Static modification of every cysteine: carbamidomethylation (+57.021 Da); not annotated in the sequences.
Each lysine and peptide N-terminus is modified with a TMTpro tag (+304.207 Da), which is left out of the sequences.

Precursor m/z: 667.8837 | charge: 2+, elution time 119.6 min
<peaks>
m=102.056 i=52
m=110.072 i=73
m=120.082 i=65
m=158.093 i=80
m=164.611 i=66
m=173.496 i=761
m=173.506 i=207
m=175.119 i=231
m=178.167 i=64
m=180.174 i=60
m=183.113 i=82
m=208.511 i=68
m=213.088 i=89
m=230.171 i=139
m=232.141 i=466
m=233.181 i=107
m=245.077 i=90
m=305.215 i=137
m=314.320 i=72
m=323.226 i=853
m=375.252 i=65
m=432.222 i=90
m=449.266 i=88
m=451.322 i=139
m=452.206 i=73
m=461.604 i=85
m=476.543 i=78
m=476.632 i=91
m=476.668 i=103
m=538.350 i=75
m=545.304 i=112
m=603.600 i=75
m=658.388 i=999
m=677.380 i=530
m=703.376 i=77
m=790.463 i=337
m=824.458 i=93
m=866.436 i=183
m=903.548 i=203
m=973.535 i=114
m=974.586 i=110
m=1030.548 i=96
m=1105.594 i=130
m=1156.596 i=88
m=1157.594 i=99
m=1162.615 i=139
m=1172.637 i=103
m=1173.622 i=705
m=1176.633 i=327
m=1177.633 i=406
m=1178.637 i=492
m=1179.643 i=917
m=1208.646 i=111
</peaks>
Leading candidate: GSIDILAEGR [99%]
Theoretical neutral mass: 1333.7526 Da
Precursor error: +0.2 ppm
Protein match: Phosphoribosylformylglycinamidine synthase (Pfas, Q5SUR0)
Residues: 172-181
Measured neutral mass: 1333.753 Da
Peak assignments: y6 = 658.388; b4 = 677.380; y2 = 232.141; b5 = 790.463; y1 = 175.119; b6 = 903.548; tag ion = 305.215; y9 = 973.535; y5 = 545.304; b7 = 974.586; y4 = 432.222; b2 = 449.266; y1-NH3 = 158.093; immonium E = 102.056

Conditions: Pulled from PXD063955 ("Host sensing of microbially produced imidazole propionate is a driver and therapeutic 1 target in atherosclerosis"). Organism: Mus musculus. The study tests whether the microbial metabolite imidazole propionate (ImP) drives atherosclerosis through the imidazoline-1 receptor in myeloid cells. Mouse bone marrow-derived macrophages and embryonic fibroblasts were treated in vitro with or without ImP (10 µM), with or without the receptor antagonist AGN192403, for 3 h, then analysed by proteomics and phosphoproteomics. The sample was digested using trypsin. Acquisition details: instrument Orbitrap Fusion, fragmentation HCD.